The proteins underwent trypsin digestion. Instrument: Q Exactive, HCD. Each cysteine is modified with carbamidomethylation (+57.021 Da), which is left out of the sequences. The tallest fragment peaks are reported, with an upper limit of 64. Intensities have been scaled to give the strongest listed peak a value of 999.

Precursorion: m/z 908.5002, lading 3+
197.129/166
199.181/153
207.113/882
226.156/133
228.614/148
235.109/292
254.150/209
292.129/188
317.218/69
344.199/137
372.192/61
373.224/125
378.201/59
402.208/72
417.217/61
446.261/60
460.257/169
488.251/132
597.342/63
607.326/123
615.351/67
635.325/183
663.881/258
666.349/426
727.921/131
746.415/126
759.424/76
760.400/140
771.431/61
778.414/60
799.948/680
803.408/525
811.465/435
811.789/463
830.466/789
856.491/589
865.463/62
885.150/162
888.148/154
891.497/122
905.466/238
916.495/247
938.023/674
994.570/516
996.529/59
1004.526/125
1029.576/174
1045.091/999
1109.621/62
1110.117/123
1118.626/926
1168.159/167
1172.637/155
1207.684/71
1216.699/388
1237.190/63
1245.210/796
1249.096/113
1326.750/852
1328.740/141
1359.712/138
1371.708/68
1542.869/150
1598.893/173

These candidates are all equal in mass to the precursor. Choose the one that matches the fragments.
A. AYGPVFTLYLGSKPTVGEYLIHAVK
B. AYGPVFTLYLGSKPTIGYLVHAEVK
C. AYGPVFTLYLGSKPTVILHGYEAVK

Final answer: C, AYGPVFTLYLGSKPTVILHGYEAVK.

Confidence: 0.99
Labelled peaks:
m/z 1045.091: y19++
m/z 1118.626: y20++
m/z 207.113: a2
m/z 1326.750: y12
m/z 1245.210: y23++
m/z 830.466: y23+++
m/z 799.948: y15++
m/z 938.023: y17++
m/z 856.491: y16++
m/z 803.408: y7
m/z 994.570: y18++
m/z 811.465: y22+++
m/z 666.349: y6
m/z 1216.699: y22++
m/z 235.109: b2
m/z 663.881: y12++
m/z 916.495: y8
m/z 254.150: int GPV
m/z 292.129: b3
m/z 635.325: b6
m/z 1029.576: y9
m/z 1598.893: y15
m/z 460.257: a5
m/z 1168.159: y21++
m/z 197.129: int PV
m/z 344.199: int PVF
m/z 226.156: int KP
m/z 488.251: b5
m/z 727.921: y13++
m/z 1110.117: y20-NH3++
m/z 607.326: a6
m/z 402.208: y7++
m/z 1207.684: y22-H2O++
m/z 317.218: y3
m/z 615.351: y11++
m/z 1109.621: y20-H2O++
m/z 417.217: int YGPV
m/z 771.431: y14++
m/z 446.261: y4
m/z 378.201: int TLY